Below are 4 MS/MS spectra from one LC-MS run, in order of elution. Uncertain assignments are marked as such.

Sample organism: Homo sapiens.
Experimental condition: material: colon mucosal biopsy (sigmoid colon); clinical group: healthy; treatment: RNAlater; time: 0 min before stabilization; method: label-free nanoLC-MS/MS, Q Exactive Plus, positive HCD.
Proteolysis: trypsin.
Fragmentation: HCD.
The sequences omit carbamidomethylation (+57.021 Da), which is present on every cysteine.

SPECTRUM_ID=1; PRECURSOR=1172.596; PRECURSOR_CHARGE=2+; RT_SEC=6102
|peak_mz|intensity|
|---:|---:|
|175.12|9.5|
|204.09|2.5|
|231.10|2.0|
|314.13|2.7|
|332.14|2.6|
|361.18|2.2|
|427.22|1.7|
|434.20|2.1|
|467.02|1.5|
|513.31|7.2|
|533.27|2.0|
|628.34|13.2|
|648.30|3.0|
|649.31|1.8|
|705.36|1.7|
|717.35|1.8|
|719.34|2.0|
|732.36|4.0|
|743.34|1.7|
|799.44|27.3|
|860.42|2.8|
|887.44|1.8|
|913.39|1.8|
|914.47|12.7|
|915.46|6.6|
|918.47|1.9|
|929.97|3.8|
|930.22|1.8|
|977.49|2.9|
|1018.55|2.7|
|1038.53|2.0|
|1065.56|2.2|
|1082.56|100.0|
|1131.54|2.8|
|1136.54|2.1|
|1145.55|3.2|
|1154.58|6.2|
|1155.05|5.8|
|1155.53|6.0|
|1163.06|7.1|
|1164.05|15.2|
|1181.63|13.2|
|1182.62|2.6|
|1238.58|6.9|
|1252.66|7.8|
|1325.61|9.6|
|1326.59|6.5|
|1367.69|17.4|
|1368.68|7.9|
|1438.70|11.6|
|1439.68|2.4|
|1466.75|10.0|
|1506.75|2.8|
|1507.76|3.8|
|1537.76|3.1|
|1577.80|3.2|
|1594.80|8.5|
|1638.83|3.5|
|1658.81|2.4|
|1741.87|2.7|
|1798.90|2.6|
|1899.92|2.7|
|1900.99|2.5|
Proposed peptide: TETITGFQVDAVPAN[Deamidated]GQTPIQR (0.99)
Formula: C101H162N28O36 | Intensity explained: 60% | Order not fixed by the main ion series: T1-E2, P13-A14, G16-T18, P19-Q21
Assignments:
  1082.56 y10
  799.44 y7
  1367.69 y13
  1181.63 y11
  914.47 y8
  1466.75 y14
  175.12 y1
  1594.80 y15
  1252.66 y12
  513.31 y4
  732.36 b7-H2O
  1145.55 b11-H2O
  1577.80 y15-NH3
  977.49 b9
  860.42 b8-H2O
  1899.92 y18
  1741.87 y16
  314.13 b3-H2O
  332.14 b3
  1798.90 y17
  434.20 int(TGFQ)
  231.10 b2
  427.22 b4-H2O

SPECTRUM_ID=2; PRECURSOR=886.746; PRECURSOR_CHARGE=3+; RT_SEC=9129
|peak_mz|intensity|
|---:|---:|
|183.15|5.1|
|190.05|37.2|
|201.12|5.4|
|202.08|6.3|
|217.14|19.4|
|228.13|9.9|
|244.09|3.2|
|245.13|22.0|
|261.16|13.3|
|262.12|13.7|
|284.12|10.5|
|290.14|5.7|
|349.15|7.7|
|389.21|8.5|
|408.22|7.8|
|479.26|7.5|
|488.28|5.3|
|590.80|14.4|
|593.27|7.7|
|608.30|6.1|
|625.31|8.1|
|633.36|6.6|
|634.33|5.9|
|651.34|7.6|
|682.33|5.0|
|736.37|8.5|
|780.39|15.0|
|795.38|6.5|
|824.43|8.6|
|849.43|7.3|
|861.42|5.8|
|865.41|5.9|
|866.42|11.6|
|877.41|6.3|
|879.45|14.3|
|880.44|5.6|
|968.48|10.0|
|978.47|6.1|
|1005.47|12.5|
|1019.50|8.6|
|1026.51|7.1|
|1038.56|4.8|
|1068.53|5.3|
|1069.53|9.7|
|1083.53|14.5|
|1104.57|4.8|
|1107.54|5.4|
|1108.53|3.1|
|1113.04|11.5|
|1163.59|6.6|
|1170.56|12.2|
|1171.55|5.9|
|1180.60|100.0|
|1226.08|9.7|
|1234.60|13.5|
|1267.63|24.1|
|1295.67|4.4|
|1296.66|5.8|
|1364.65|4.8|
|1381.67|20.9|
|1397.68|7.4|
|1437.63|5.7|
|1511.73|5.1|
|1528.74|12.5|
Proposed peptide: [Carbamyl]-M[Oxidation]ENSTTTISREELEELQEAFNK (0.99)
Formula: C109H176N30O45S | Intensity explained: 19% | Order not fixed by the main ion series: E2-N3, T7-I8, S9-L13, N21-K22
Assignments:
  1234.60 y21^2
  261.16 y2
  1113.04 y19^2
  968.48 y16^2
  1226.08 y21-NH3^2
  1069.53 y18^2
  736.37 y6
  408.22 y3
  479.26 y4
  849.43 y7
  978.47 y8
  608.30 y5
  865.41 parent-CH4SO^3
  861.42 y14^2
  1107.54 y9

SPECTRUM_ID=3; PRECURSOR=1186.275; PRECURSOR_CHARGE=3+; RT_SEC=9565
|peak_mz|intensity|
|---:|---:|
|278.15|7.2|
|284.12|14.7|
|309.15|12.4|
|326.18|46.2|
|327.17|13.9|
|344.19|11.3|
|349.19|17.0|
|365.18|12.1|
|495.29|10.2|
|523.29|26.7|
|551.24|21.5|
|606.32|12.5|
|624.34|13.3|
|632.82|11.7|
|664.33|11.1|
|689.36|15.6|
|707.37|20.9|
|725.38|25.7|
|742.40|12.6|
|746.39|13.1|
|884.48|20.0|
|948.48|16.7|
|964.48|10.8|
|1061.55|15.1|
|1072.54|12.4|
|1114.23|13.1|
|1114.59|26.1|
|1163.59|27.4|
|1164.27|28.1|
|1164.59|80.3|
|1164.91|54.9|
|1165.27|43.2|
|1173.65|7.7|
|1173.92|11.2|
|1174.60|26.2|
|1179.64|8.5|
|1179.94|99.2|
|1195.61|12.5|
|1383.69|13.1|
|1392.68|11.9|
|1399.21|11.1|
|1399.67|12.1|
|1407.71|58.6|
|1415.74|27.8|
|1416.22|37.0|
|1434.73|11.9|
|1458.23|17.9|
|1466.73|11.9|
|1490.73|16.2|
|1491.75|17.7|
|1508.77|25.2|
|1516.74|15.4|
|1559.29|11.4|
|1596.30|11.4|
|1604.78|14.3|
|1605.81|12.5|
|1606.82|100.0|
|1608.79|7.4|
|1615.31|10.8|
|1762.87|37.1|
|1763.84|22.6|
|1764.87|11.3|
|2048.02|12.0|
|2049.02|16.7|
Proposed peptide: QSKPVTTPEEIAQVATISANGDKEIGNIISDAMK picked at isotope +1 (0.90)
Formula: C151H255N41O55S | Intensity explained: 58% | Order not fixed by the main ion series: Q1-K3, P4-T6, P8-V14, A15-I17, S18-A19, G21-E24, G26-I28, S30-D31, M33-K34
Assignments:
  1606.82 y31^2
  1179.94 parent-H2O^3
  1164.59 y23-H2O^2
  1407.71 y27^2
  326.18 b3-H2O
  1762.87 y17
  523.29 b5-NH3
  1174.60 b23-H2O^2
  725.38 b7-NH3
  1508.77 b14
  551.24 y5
  1458.23 y28^2
  1491.75 b14-NH3
  349.19 y3
  948.48 y9
  2049.02 b20-NH3
  1490.73 y14
  1061.55 y10
  1604.78 y15
  327.17 b3-NH3
  624.34 b6-NH3
  746.39 b14-NH3^2
  742.40 b7
  2048.02 y20
  1392.68 b13-NH3
  632.82 b12-NH3^2
  344.19 b3
  664.33 y6
  1399.21 y27-NH3^2
  278.15 y2

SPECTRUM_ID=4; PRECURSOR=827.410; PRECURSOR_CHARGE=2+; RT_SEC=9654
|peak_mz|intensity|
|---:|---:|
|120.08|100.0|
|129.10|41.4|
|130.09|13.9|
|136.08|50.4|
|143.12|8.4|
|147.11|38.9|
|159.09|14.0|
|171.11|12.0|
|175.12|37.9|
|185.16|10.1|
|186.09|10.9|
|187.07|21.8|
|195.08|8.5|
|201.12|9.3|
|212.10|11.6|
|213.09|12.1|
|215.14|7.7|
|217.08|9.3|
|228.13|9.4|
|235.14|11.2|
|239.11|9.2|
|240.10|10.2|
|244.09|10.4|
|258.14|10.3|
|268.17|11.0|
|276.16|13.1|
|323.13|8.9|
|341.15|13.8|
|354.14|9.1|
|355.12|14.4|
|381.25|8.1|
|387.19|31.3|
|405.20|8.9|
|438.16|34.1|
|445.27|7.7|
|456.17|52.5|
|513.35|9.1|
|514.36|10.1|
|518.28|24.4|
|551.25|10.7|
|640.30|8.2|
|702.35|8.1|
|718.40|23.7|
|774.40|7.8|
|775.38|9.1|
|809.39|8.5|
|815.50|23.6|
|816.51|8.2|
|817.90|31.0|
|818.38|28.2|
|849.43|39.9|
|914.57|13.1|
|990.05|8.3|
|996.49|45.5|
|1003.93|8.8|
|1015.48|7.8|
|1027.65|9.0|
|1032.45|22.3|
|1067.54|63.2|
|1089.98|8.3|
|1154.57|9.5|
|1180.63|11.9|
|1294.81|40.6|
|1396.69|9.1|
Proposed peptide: QGADTLAFMSLLEEK picked at isotope +1 (0.80); alternatively Q[Deamidated]GADTLAFMSLLEEK (0.10)
A deamidated peptide is hard to tell from a heavier isotope of the unmodified one.
Assignments, assuming the first:
  120.08 immonium F
  1067.54 y9
  456.17 b5-NH3
  996.49 y8
  129.10 y1-H2O
  849.43 y7
  147.11 y1
  387.19 y3-H2O
  817.90 parent-H2O^2
  518.28 y4
  718.40 y6
  187.07 int(AD)
  355.12 b4-NH3
  130.09 y1-NH3
  276.16 y2
  1180.63 y10
  186.09 b2
  244.09 int(GAD)
  258.14 y2-H2O
  240.10 b3-NH3
  217.08 int(DT)
  201.12 int(SL)
  239.11 b3-H2O
  1396.69 y12
  354.14 b4-H2O
  405.20 y3
  640.30 b7-NH3
  215.14 int(TL)